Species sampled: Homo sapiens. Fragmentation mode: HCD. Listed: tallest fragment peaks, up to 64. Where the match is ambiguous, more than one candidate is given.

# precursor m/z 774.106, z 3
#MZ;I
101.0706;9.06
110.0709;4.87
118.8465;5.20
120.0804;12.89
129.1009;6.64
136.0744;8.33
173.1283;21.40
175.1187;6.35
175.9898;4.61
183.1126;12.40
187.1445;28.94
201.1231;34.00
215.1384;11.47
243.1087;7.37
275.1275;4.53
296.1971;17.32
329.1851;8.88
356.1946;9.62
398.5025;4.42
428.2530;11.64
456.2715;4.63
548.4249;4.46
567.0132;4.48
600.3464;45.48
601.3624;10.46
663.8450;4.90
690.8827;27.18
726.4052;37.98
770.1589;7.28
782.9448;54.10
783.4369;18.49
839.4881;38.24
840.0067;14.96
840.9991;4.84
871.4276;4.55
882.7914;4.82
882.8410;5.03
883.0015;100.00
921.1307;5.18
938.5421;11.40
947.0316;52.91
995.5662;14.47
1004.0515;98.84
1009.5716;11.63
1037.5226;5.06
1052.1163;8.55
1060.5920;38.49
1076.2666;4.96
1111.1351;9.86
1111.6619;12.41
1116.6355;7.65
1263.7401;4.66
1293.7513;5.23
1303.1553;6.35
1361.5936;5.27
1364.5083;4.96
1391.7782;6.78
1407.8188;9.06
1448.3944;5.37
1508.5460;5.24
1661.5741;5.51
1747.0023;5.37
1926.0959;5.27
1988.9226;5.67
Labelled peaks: 175.12 = y1 +R, 600.35 = y5, 690.88 = y12^2+, 726.41 = y13^2+ +A, 782.94 = y14^2+ +L, 839.49 = y15^2+ +L, 883.00 = y16^2+ +S, 947.03 = y17^2+ +Q, 1004.05 = y18^2+ +N, 1060.59 = y19^2+ +I, 201.12 = b2 +VT, 428.25 = b4 +IN, 1009.57 = b19^2+, 1747.00 = y16-18, 183.11 = b2-18, 296.20 = b3-18, 173.13 = a2, 187.14 = internal TI-28, 215.14 = internal TI, 243.11 = internal NQ, 356.19 = internal INQ, 101.07 = imm(Q)
Match: VTINQSLLAPLRLDADPSLQR, probability 99%
Mods: none
Bonds covered: 11 of 20
From protein: Keratin, type II cytoskeletal 7 (KRT7, P08729)
Protein positions: 66-86
Organism: Homo sapiens
Observed mass: 2319.296 Da